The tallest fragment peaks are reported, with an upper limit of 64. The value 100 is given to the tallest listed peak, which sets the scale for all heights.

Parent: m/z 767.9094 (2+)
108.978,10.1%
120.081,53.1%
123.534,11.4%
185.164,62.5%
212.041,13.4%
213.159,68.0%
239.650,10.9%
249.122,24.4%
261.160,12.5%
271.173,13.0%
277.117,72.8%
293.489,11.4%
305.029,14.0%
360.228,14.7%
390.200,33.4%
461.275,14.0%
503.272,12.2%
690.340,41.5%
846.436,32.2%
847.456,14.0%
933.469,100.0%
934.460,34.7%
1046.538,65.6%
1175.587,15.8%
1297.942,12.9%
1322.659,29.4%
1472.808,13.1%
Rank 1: VLFEISGVSEEVAR
Posterior probability: 90%
Mods: none; Formula: C68H111N17O23; Mass error: +0.2 ppm; Bonds covered: 6 of 13; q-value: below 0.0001; Species: Bacillus subtilis; Precursor neutral mass: 1533.804 Da
Interpreted peaks: 933.469 -> y9, 277.117 -> FE internal, 213.159 -> b2, 1046.538 -> y10, 185.164 -> a2, 120.081 -> immonium F, 690.340 -> y6, 390.200 -> LFE internal, 846.436 -> y8, 1322.659 -> y12, 249.122 -> FE-CO internal, 1175.587 -> y11, 360.228 -> b3, 261.160 -> LF internal

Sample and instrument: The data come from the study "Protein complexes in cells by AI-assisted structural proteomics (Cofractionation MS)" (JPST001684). The sample was obtained from Bacillus subtilis subsp. subtilis str. 168. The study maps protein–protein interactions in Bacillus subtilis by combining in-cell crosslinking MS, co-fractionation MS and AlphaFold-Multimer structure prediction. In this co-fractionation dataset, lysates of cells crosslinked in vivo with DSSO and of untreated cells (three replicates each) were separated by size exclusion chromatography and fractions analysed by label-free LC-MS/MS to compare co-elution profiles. Conditions of this sample: strain: 168. Proteins were cut into peptides with trypsin. For these measurements the instrument was Q Exactive.